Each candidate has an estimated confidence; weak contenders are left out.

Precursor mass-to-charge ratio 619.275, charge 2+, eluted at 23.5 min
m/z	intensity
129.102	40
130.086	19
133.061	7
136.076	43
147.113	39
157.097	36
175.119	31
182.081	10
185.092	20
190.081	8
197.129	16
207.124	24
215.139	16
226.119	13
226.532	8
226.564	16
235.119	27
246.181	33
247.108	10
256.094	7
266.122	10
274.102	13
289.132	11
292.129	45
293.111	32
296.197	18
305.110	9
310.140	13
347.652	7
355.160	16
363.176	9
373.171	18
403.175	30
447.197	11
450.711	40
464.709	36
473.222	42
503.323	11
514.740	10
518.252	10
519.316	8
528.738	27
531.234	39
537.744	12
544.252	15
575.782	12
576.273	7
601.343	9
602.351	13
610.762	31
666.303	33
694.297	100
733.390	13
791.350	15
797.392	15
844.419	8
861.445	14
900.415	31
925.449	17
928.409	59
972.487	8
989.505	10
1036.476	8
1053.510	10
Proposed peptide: RMDQYPHQY
How sure: near certain, 99%
Modified residues: none; Calculated monoisotopic mass: 1236.5346 Da; Matched intensity: 45%; Bonds covered: 6 of 8; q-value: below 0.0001; Organism: Fervidobacterium pennivorans; Peptide ends: one end was not made by the enzyme
Peak labels: [(182.08, "y1 +Y"), (310.14, "y2 +Q"), (447.20, "y3 +H"), (544.25, "y4 +P"), (403.18, "b3 +RMD"), (531.23, "b4 +Q"), (266.12, "b4++"), (694.30, "b5 +Y"), (347.65, "b5++"), (791.35, "b6 +P"), (928.41, "b7 +H"), (464.71, "b7++"), (528.74, "b8++ +Q"), (292.13, "y2-H2O"), (293.11, "y2-NH3"), (666.30, "a5"), (900.42, "a7"), (610.76, "prec-NH3++"), (363.18, "internal PHQ"), (136.08, "imm(Y)")]

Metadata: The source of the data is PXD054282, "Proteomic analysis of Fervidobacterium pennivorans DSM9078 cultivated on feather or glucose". Sample origin: Fervidobacterium pennivorans DSM 9078. Proteolysis was carried out with trypsin. The mass spectrometer was Orbitrap Exploris 480.